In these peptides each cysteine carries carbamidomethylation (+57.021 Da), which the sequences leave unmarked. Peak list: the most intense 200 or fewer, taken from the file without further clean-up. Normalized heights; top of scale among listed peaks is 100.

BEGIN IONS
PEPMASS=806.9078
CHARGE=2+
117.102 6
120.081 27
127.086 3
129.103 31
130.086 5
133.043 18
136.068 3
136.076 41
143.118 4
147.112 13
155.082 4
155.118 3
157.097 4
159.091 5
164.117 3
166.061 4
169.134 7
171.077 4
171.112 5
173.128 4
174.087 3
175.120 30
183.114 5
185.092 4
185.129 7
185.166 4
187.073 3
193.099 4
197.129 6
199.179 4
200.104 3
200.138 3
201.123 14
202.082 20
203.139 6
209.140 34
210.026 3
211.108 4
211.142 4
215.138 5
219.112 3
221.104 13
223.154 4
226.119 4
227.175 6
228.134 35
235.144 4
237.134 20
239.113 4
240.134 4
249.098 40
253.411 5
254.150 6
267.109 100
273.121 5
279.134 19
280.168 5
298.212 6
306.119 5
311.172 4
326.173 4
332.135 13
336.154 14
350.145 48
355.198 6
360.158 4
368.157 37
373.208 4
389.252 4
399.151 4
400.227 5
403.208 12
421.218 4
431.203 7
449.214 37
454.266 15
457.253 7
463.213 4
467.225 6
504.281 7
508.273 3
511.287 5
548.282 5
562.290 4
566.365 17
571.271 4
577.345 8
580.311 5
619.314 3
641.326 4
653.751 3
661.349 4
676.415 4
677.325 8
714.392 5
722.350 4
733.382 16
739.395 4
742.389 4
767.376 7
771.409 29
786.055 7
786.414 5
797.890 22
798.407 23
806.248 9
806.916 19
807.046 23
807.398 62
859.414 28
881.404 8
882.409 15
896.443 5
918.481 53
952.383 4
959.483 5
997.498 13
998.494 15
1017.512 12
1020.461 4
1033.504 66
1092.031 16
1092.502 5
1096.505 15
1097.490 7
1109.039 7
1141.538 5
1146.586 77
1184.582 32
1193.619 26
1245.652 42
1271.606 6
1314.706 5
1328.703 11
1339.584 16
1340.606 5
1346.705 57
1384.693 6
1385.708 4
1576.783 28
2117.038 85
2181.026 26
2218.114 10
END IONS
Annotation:
* 120.081 = imm. F
* 127.086 = int(GP-CO)
* 143.118 = int(GL-CO)
* 155.082 = int(GP)
* 171.112 = int(GL)
* 173.128 = int(TV-CO)
* 175.120 = y1
* 183.114 = int(TV-H2O)
* 201.123 = int(TV)
* 202.082 = int(GSG)
* 226.119 = int(GPA)
* 228.134 = int(GLG)
* 239.113 = a2
* 249.098 = b2-H2O
* 267.109 = b2
* 350.145 = b3-H2O
* 368.157 = b3
* 400.227 = y4
* 449.214 = b4-H2O
* 457.253 = y5
* 467.225 = b4
* 562.290 = b5-H2O
* 580.311 = b5
* 677.325 = b6-H2O
* 714.392 = y8
* 733.382 = y15-H2O++
* 742.389 = y15++
* 771.409 = y9
* 797.890 = precursor-H2O++
* 798.407 = precursor-NH3++
* 881.404 = b8-H2O
* 918.481 = y10
* 1033.504 = y11
* 1146.586 = y12
* 1245.652 = y13
* 1328.703 = y14-H2O
* 1346.705 = y14
Matches:
1. EHTVLDFGSGLGGPAR (confidence 0.99)
Modifications: none; Chemical formula: C70H109N21O23; Monoisotopic mass: 1611.8005 Da; Bond coverage: 11 of 15; Protein match: phosphoethanolamine N-methyltransferase (NEMVEDRAFT_v1g245654, A7SJF3); Residues the ladder does not order: S9-L11, G13-A15

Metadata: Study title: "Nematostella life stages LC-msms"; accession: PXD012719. The biological material was derived from Nematostella vectensis. Peptides were produced with trypsin as the protease. The instrument used was Q Exactive. Charge deconvolution was applied to those fragments whose charge was readable.